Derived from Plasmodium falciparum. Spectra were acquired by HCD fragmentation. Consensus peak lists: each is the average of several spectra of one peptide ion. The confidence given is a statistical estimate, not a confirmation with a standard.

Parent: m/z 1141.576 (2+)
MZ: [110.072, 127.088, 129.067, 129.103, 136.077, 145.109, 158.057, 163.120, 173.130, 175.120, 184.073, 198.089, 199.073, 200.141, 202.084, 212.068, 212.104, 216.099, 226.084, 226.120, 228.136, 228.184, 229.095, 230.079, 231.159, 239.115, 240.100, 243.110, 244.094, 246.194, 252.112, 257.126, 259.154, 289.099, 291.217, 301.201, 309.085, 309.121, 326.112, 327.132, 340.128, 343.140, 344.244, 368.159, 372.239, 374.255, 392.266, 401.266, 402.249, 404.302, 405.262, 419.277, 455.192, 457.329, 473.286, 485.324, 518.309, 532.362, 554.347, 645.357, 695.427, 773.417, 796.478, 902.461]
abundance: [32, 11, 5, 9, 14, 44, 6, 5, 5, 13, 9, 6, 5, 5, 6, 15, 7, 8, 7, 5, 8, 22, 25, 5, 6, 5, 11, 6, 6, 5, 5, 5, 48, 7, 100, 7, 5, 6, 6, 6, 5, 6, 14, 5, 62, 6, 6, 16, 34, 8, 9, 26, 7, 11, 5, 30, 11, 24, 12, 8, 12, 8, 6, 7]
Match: (itraq4)-NLIC(cam)QEQNNNNTYIQK(itraq4) [confident, 99%]
Theoretical neutral mass: 2281.1365 Da
Explained intensity: 62%
Cleavages seen: 11 of 15
Peak labels:
ion	m/z
y1	291.217
y2	419.277
y3	532.362
y4	695.427
y5	796.478
b1	259.154
b2	372.239
b3	485.324
b4	645.357
b5	773.417
b6	902.461
y2-18	401.266
y2-17	402.249
a1	231.159
a2	344.244
a3	457.329
internal NT-18	198.089
internal NT	216.099
internal NN	229.095
internal QN	243.110
internal C(cam)Q	289.099
internal NNN	343.140
imm(Y)	136.077
tag ion	145.109